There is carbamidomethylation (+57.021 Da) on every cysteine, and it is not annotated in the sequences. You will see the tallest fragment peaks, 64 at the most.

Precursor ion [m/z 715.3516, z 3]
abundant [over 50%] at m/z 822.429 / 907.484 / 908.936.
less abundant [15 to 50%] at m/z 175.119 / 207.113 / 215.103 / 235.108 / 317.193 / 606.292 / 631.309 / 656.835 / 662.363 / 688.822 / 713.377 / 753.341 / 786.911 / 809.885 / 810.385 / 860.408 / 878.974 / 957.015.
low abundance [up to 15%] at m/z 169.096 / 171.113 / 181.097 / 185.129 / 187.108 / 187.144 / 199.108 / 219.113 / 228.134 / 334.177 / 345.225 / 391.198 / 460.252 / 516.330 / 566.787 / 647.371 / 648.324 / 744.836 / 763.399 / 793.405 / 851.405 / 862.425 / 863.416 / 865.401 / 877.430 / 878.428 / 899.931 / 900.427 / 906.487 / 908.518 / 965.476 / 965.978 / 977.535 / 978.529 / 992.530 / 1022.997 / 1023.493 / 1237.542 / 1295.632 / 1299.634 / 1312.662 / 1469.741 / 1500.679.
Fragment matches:
175.119 y(1)
317.193 y(3)
862.425 y(7)
566.787 y(9)²⁺
631.309 y(10)²⁺
688.822 y(11)²⁺
753.341 y(12)²⁺
809.885 y(13)²⁺
860.408 y(14)²⁺
908.936 y(15)²⁺
606.292 y(15)³⁺
965.476 y(16)²⁺
1022.997 y(17)²⁺
215.103 b(2)
744.836 y(12)-NH3²⁺
851.405 y(14)-H2O²⁺
899.931 y(15)-H2O²⁺
900.427 y(15)-NH3²⁺
187.108 a(2)
810.385 y(13)²⁺ 13C
965.978 y(16)²⁺ 13C
1023.493 y(17)²⁺ 13C
Proposed sequence: VDLPTIEDENRPFWDAAR 99%
Precursor error: -0.2 ppm
Explained intensity: 44%
Backbone bonds with an ion: 12 of 17
Species: Frankia alni
Measured neutral mass: 2143.033 Da

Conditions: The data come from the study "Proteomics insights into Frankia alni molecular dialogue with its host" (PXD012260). The sample was obtained from Frankia alni ACN14a. Sample details: strain: ACN14a. Digestion of the proteins employed trypsin. Which instrument? Q Exactive.